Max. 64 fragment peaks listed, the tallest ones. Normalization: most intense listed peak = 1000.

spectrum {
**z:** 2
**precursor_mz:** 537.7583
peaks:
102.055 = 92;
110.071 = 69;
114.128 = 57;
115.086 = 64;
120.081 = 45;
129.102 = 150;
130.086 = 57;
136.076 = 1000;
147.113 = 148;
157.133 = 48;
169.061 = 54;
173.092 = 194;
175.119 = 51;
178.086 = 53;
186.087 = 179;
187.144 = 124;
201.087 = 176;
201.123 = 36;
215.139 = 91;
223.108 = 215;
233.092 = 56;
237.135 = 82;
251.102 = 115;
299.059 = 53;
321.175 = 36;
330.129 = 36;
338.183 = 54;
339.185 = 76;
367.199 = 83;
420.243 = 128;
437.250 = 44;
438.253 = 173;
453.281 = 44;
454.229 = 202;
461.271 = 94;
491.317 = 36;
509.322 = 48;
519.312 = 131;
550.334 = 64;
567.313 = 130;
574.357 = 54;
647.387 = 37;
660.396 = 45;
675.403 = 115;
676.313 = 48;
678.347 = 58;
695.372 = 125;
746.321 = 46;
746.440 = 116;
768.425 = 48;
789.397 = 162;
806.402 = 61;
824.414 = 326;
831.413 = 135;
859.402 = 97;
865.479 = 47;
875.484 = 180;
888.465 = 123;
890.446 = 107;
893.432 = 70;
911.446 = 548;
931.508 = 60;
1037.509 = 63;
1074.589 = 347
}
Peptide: YSEQISGYK (almost certain)
Modified residues: none
Precursor error: -0.8 ppm
Share of listed intensity explained: 47%
Bonds covered: 7 of 8
Precursor neutral mass: 1073.502 Da
Stretches of unproven order: G7-Y8
Annotation: 136.08 imm(Y), 911.45 y8, 824.41 y7, 223.11 a2, 454.23 y4, 129.10 y1-18, 147.11 y1, 567.31 y5, 695.37 y6, 251.10 b2, 102.06 imm(E), 367.20 y3, 339.19 y6-18^2+, 893.43 y8-18, 806.40 y7-18, 678.35 y6-17, 130.09 y1-17, 233.09 b2-18, 201.12 internal IS

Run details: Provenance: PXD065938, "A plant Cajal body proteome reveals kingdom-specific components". The sample was obtained from Nicotiana benthamiana. Proteolysis: trypsin. The software merged each recognised isotope cluster into one peak at charge 1.